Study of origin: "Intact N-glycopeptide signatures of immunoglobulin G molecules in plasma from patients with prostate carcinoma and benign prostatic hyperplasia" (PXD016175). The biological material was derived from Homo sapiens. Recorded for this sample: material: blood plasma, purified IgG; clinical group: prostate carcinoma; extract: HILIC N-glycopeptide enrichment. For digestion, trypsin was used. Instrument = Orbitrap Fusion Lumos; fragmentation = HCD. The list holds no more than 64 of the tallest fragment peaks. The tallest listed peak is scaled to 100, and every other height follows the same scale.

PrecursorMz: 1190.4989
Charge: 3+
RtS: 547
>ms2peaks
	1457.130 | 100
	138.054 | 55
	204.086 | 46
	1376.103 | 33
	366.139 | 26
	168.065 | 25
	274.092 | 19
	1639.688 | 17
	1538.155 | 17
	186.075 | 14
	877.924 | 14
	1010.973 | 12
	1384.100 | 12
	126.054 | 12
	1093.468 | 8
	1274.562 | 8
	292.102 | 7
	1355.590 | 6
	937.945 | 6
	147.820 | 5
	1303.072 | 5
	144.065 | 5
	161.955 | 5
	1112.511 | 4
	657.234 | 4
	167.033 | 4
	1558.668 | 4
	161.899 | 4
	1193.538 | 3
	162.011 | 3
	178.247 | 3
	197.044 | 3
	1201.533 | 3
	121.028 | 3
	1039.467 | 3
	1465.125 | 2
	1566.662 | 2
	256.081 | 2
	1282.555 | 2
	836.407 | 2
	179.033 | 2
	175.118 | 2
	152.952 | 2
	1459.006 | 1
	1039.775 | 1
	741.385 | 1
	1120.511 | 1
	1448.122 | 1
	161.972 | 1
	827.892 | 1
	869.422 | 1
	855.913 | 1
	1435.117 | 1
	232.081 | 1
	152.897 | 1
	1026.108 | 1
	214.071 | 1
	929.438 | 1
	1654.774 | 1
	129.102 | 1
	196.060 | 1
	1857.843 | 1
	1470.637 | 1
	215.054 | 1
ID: not identified